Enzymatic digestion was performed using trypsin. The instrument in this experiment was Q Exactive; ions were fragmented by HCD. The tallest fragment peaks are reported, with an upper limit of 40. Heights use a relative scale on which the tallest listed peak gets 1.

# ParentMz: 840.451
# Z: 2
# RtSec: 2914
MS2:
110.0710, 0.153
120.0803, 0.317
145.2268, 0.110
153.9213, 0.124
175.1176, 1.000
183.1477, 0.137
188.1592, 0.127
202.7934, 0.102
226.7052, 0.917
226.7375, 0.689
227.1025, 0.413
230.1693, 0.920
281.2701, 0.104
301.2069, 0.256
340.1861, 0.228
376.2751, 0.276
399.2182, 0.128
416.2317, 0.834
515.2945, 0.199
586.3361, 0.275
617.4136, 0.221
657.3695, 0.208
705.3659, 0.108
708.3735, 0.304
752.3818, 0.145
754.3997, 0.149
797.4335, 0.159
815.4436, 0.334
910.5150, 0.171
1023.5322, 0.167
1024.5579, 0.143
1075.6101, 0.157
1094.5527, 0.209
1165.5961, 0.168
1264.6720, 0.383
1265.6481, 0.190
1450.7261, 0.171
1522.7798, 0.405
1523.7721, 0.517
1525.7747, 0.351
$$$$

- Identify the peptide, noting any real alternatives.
  [TMT6plex]-ADVAAASIFAIMDR
Confidence: firm

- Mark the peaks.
  120.0803 immonium F, 175.1176 y_1+, 230.1693 tag ion, 301.2069 b_1+, 416.2317 b_2+, 515.2945 b_3+, 586.3361 b_4+, 657.3695 b_5+, 752.3818 y_6+, 797.4335 b_7-H2O+, 815.4436 b_7+, 910.5150 b_8-H2O+, 1023.5322 y_9+, 1075.6101 b_9+, 1094.5527 y_10+, 1165.5961 y_11+, 1264.6720 y_12+